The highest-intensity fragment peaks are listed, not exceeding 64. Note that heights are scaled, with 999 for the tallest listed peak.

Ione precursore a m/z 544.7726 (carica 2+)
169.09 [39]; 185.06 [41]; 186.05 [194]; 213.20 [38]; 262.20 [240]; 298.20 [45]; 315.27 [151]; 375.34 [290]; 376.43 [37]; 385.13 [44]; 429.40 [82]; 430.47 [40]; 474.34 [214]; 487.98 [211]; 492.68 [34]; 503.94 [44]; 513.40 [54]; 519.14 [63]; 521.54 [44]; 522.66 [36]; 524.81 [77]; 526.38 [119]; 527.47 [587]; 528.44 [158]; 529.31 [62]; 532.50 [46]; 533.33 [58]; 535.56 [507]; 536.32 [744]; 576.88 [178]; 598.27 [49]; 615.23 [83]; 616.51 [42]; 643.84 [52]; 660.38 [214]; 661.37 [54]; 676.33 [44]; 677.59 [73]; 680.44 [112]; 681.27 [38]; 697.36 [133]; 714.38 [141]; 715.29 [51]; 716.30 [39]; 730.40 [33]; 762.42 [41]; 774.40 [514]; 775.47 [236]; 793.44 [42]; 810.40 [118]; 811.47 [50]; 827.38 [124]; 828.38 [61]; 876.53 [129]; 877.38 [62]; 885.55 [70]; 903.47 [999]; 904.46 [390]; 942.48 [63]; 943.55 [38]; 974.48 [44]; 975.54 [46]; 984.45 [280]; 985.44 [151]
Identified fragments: 262.20 y2, 375.34 y3, 474.34 y4, 660.38 y5, 774.40 y6, 903.47 y7, 974.48 y8, 487.98 y8++, 186.05 b2, 315.27 b3, 615.23 b5, 714.38 b6, 827.38 b7, 942.48 b8, 885.55 y7-H2O, 169.09 b2-NH3, 298.20 b3-NH3, 598.27 b5-NH3, 697.36 b6-NH3, 810.40 b7-NH3, 535.56 p-H2O++, 376.43 y3 isotope, 661.37 y5 isotope, 715.29 b6 isotope, 775.47 y6 isotope, 811.47 b7-NH3 isotope, 828.38 b7 isotope, 904.46 y7 isotope, 943.55 b8 isotope
Match: NAENWVIDK
Confidence in the match: firm, 99%
Modifications: none; Monoisotopic mass: 1087.5298 Da; Precursor error: +0.8 ppm; Bond coverage: 8 of 8; Precursor neutral mass: 1087.531 Da; Order not fixed by the main ion series: none

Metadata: Species in the dataset: Bathymodiolus thermophilus and Bathymodiolus azoricus. Experimental condition: material: gill tissue. Enzyme used for proteolysis: trypsin. Fragment masses are of low resolution, good to about 0.5 m/z.